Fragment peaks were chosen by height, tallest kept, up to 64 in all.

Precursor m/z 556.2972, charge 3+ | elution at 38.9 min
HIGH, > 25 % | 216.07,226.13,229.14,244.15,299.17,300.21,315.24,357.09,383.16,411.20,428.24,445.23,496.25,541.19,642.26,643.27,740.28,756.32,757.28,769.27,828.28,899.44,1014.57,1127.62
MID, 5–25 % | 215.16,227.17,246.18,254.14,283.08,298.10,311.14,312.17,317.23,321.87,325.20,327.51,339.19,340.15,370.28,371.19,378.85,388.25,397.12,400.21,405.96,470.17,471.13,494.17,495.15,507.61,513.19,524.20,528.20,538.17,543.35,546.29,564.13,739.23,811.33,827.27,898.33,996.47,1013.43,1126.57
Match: LANEILDAANNT(-h2o)GAAVK, probable, 85%
Modifications: dehydration on T12
Chemical formula: C71H119N21O25
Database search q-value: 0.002
From protein: Small ribosomal subunit protein uS7 (rpsG, P21469)
Position in protein: 120-136
Observed mass: 1665.870 Da
Order not fixed by the main ion series: L1-E4, V16-K17
Explained peaks: 246.18 y2; 299.17 b3 or y3-H2O; 317.23 y3; 378.85 y8^2; 388.25 y4; 428.24 b4; 445.23 y5; 513.19 b10^2 or a5; 524.20 b5-NH3; 528.20 y6; 541.19 b5; 642.26 y7; 756.32 y8; 769.27 b7; 827.27 y9; 898.33 y10; 1013.43 y11; 1126.57 y12

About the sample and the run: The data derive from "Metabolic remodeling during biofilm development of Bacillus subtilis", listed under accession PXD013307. Origin (species): Bacillus subtilis subsp. subtilis NCIB 3610 = ATCC 6051 = DSM 10. Sample details: strain: NCIB 3610; material: pellicle biofilm cells; time: 32 h. The peptides come from proteins digested with trypsin. Fragmentation used: HCD. Low-resolution MS/MS; allow 0.5 m/z on fragment masses.